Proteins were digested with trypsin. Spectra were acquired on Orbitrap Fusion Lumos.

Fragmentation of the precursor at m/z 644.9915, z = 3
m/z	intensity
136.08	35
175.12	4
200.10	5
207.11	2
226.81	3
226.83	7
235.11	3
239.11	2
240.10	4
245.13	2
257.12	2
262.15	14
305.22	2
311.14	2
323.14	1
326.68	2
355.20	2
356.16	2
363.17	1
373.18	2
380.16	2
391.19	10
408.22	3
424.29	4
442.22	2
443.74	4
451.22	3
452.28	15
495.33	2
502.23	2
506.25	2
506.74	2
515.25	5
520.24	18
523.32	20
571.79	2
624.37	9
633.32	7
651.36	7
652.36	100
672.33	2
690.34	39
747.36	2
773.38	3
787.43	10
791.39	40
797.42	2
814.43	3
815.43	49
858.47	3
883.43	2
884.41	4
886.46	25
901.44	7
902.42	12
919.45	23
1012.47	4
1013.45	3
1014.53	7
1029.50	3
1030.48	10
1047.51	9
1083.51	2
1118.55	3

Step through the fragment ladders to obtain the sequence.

The 3+ precursor ion, m/z 644.9915, has neutral mass 1931.953 Da.

Starting from water plus a proton (19.018), the y series reads from the C-terminus:
y1 175.12: +156.10 = R
y2 262.15: +87.03 = S
y3 391.19: +129.04 = E
y4 520.24: +129.05 = E
y5 633.32: +113.08 = L/I
y6 690.34: +57.02 = G
y7 791.39: +101.05 = T
y8 919.45: +128.06 = Q
y9 1047.51: +128.06 = Q
y10 1118.55: +71.04 = A
Step from the last y ion to MH+: 814.41 = a gap (residues unknown)

For the b series, read from the N-terminus and start from a proton (1.007):
b1 452.28: +451.27 = F with the terminal +304.21
b2 523.32: +71.04 = A
b3 652.36: +129.04 = E
b4 815.43: +163.07 = Y
b5 886.46: +71.03 = A
b6 1014.53: +128.07 = Q

Matched to (tmtpro)-FAEYAQQTGIEESR, 1931.955 Da calc. Caveat: nothing in these steps tells L from I.

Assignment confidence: 0.99
What each peak is: 175.12: y1, 262.15: y2, 391.19: y3, 520.24: y4, 633.32: y5, 690.34: y6, 791.39: y7, 919.45: y8, 1047.51: y9, 1118.55: y10, 452.28: b1, 523.32: b2, 652.36: b3, 815.43: b4, 886.46: b5, 1014.53: b6, 245.13: y2-NH3, 373.18: y3-H2O, 502.23: y4-H2O, 672.33: y6-H2O, 773.38: y7-H2O, 901.44: y8-H2O, 902.42: y8-NH3, 451.22: y8-H2O^2, 1029.50: y9-H2O, 1030.48: y9-NH3, 515.25: y9-H2O^2, 797.42: b4-H2O, 424.29: a1, 495.33: a2, 624.37: a3, 787.43: a4, 858.47: a5, 200.10: internal AQ, 207.11: internal YA-CO, 235.11: internal YA, 257.12: internal QQ, 363.17: internal YAQ, 136.08: imm Y, 305.22: whole tag